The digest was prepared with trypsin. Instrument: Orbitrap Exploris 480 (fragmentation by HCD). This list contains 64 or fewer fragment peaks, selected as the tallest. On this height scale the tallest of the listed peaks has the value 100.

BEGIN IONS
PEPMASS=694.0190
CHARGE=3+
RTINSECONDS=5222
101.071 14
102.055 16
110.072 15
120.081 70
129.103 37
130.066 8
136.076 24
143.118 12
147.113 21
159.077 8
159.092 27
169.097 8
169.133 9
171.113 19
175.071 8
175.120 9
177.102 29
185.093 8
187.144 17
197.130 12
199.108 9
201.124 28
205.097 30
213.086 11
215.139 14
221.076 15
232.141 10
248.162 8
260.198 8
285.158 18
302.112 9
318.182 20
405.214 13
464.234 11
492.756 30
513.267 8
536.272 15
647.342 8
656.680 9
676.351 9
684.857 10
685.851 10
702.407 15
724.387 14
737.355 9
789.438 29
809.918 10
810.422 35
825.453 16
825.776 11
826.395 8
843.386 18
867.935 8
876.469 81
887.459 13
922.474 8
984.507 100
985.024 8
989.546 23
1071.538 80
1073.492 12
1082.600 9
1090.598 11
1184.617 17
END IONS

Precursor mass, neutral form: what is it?
Take the m/z, subtract 1.00728, multiply what remains by 3, and you get 2079.035 Da.

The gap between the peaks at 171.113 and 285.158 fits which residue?
Subtraction gives 114.045, which matches the residue mass of asparagine (N) (114.043).

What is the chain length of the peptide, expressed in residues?
20 residues in total.

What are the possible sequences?
VANVESGGEFTISSAEEIIK
Confidence: 99%

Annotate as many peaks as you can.
| m/z | ion |
|---|---|
| 147.11 | y1 |
| 260.20 | y2 |
| 187.14 | y3++ |
| 702.41 | y6 |
| 789.44 | y7 |
| 876.47 | y8 |
| 989.55 | y9 |
| 1090.60 | y10 |
| 171.11 | b2 |
| 285.16 | b3 |
| 513.27 | b5 |
| 843.39 | b9 |
| 129.10 | y1-H2O |
| 1073.49 | b11-H2O |
| 143.12 | a2 |
| 102.06 | imm(E) |
| 120.08 | imm(F) |

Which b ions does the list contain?
b2, b3, b5 and b9.

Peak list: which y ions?
y1, y2, y3, y6, y7, y8, y9 and y10.